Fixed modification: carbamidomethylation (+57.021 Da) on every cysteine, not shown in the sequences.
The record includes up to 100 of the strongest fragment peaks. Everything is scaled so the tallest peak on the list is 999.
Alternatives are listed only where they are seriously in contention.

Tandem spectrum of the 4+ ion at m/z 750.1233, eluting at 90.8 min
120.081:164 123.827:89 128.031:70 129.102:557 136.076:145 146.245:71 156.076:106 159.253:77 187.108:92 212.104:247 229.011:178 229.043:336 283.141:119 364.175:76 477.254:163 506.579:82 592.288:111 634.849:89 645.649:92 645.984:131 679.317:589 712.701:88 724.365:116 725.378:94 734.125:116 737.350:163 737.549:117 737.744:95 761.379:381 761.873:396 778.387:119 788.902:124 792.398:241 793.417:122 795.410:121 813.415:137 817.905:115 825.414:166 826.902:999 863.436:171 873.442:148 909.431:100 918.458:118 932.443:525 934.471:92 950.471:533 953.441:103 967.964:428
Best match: KVADALTN[Deamidated]AVAHVDDMPNALSALSDLHAH
How sure: moderate, 70%
Other candidates: other - very low, 30%
Precursor neutral mass: 2996.464 Da
Labelled peaks: 826.902 (b16^2+); 679.317 (y6); 950.471 (y9); 932.443 (b18^2+); 967.964 (b19^2+); 761.379 (b15^2+); 212.104 (internal-PN); 792.398 (y7); 863.436 (y8); 477.254 (y4); 645.984 (b19^3+ 13C); 283.141 (internal-PNA); 817.905 (b16-H2O^2+); 592.288 (y5); 156.076 (y1); 645.649 (b19^3+); 364.175 (y3)

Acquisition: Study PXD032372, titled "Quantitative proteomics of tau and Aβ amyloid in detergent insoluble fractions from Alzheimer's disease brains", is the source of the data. The origin of the sample is Homo sapiens. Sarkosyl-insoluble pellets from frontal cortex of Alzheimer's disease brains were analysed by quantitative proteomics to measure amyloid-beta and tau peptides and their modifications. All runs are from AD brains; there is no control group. Proteins were proteolysed with Lys-N. Spectra were recorded on Orbitrap Eclipse using HCD fragmentation.